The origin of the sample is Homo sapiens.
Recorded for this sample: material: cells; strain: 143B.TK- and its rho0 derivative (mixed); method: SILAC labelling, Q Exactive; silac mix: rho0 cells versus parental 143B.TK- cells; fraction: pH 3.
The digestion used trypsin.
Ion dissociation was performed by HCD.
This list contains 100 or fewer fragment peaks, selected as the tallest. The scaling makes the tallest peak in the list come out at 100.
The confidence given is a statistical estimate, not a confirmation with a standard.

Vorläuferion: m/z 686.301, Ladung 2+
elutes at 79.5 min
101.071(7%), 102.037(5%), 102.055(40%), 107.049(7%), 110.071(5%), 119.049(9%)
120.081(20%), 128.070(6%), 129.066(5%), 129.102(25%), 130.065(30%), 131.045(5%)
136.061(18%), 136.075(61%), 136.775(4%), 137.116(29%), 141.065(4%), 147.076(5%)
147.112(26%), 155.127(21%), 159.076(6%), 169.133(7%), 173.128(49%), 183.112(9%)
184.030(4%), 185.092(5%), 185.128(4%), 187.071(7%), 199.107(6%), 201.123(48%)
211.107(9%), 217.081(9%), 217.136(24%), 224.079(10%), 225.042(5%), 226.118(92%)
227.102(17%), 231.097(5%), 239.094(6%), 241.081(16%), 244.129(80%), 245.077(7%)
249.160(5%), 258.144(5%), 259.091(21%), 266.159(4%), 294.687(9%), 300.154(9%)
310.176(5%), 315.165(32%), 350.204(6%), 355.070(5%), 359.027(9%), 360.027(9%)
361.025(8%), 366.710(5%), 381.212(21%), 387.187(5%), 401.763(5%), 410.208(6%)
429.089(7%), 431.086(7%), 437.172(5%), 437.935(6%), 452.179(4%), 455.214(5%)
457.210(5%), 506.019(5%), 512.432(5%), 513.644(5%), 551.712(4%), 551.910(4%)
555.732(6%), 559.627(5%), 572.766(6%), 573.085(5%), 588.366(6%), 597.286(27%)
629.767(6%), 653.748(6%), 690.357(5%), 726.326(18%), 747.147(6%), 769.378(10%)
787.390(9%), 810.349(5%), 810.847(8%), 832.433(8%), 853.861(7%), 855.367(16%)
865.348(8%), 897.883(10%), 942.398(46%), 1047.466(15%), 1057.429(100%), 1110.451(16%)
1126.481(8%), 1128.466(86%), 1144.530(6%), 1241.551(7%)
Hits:
1) [Carbamyl]-SIADSEESEAYK, probability 0.99
Chemical formula: C56H86N14O26
From protein: Replication termination factor 2 (RTF2, Q9BY42)
Location: 268-279
Observed mass: 1370.587 Da
Order taken from the database: S8-E9
Assigned peaks: immonium E at 102.055 | y1-H2O at 129.102 | b1 at 131.045 | immonium Y at 136.075 | y1 at 147.112 | int(AD-CO) at 159.076 | int(IA) at 185.128 | int(AD) at 187.071 | int(SE) at 217.081 | b2-H2O at 226.118 | int(EE-CO) at 231.097 | int(EE-H2O) at 241.081 | b2 at 244.129 | int(EE) at 259.091 | int(IAD) at 300.154 | y2 at 310.176 | b3 at 315.165 | y3 at 381.212 | int(IADS) at 387.187 | y10-H2O^2 at 555.732 | y5 at 597.286 | y6 at 726.326 | y7 at 855.367 | y8 at 942.398 | y9 at 1057.429 | y10-H2O at 1110.451 | y10 at 1128.466 | y11 at 1241.551